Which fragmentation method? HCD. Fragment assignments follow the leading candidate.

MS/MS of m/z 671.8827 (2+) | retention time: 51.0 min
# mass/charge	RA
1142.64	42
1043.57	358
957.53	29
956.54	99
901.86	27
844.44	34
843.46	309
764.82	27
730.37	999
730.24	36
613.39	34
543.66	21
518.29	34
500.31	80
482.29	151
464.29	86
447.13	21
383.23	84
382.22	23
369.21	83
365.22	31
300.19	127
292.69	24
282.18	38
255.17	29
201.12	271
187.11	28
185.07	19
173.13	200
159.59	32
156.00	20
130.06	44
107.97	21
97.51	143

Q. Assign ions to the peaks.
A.
y4: 518.29
y6: 730.37
y7: 843.46
y8: 956.54
y9: 1043.57
y10: 1142.64
b2: 201.12
b3: 300.19
b5: 500.31
b6: 613.39
b3-H2O: 282.18
b4-H2O: 369.21
b5-H2O: 482.29
a2: 173.13
int VS: 187.11

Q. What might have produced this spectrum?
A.
  SLVSLIPDETLR 0.99

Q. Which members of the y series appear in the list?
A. y4, y6, y7, y8, y9 and y10.

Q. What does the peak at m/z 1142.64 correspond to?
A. The ion y10 gives the peak at m/z 1142.64; it corresponds to the last 10 residues (VSLIPDETLR), charge 1+.

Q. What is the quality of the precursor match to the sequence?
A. Using the theoretical m/z of 671.8825, one obtains an error of +0.3 ppm.

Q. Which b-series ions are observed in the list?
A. b2, b3, b5 and b6.